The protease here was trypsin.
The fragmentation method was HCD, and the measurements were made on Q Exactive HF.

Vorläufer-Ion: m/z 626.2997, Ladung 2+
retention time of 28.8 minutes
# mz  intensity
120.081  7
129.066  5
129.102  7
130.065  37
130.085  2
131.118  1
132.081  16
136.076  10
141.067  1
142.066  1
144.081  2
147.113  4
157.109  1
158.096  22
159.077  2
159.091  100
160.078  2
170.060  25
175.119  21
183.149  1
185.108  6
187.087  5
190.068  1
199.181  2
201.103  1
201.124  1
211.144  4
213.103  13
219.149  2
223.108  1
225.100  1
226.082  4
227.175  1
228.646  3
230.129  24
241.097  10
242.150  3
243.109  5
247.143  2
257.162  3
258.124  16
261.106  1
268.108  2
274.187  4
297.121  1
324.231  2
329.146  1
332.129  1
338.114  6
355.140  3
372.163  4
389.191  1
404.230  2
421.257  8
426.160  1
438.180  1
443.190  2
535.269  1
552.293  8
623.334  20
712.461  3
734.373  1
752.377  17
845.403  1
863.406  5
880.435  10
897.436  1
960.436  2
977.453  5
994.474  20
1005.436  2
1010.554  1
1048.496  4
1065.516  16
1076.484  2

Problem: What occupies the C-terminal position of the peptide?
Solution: Arginine [R].

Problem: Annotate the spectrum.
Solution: 159.09 (imm. W); 230.13 (a2); 175.12 (y1); 623.33 (y5); 994.47 (y8); 752.38 (y6); 258.12 (b2); 1065.52 (y9); 880.44 (y7); 552.29 (y4); 421.26 (y3); 120.08 (imm. F); 863.41 (y7-NH3); 977.45 (y8-NH3); 243.11 (int(NQ)); 372.16 (b3); 274.19 (y2); 1048.50 (y9-NH3); 355.14 (b3-NH3); 257.16 (y2-NH3); 404.23 (y3-NH3); 219.15 (int(FV-CO)); 443.19 (int(ANQE)); 247.14 (int(FV)); 535.27 (y4-NH3); 332.13 (int(EAM)); 329.15 (int(QEA)); 157.11 (y1-H2O)

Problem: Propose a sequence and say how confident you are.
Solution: WANQEAMFVR (prob. 99%)

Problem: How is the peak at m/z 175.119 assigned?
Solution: Peak m/z 175.119 -> y1: the last residue (R), charge 1+.